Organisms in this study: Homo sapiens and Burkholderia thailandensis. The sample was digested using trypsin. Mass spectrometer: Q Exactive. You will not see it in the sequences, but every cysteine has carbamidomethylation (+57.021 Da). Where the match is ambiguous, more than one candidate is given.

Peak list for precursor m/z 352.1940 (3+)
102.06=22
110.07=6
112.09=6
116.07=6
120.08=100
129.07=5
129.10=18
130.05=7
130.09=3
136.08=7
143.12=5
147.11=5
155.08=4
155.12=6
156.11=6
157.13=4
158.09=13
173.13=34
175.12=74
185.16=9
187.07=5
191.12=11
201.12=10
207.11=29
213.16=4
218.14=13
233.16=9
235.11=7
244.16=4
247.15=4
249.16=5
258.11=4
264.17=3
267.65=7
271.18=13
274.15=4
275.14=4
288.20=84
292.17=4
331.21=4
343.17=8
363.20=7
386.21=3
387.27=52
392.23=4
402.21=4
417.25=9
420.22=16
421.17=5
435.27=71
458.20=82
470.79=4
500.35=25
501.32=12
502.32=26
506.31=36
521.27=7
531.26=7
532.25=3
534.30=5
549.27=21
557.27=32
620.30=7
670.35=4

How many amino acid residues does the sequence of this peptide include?
The peptide has 9 residues.

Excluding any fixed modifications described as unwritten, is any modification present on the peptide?
No, none to report.

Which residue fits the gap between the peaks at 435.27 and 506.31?
Difference 71.04, in line with alanine (A) (residue mass 71.04).

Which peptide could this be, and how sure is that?
KYAGEAFLR
Confidence in the match: 0.99

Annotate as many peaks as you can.
102.06 (imm. E) | 112.09 (imm. R-17) | 120.08 (imm. F) | 129.07 (internal-AG) | 136.08 (imm. Y) | 158.09 (y1-17) | 175.12 (y1) | 187.07 (internal-GE) | 207.11 (internal-YA-28) | 218.14 (y3^2) | 235.11 (internal-YA) | 258.11 (internal-AGE) | 264.17 (a2) | 271.18 (y2-17) | 274.15 (b2-18) | 275.14 (b5^2) | 288.20 (y2) | 292.17 (b2) | 363.20 (b3) | 392.23 (a4) | 402.21 (b4-18) | 420.22 (b4) | 421.17 (internal-YAGE) | 435.27 (y3) | 506.31 (y4) | 521.27 (a5) | 531.26 (b5-18) | 549.27 (b5) | 620.30 (b6)

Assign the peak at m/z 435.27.
Ion: y3. m/z: 435.27. Corresponds to the last 3 residues (FLR), charge 1+.

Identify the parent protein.
Fructose-1,6-bisphosphate aldolase (fba, A0AAW9D4J3, Burkholderia thailandensis), residues 55 to 63.

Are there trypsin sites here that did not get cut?
1: after K1.

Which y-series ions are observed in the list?
y1, y2, y3 and y4.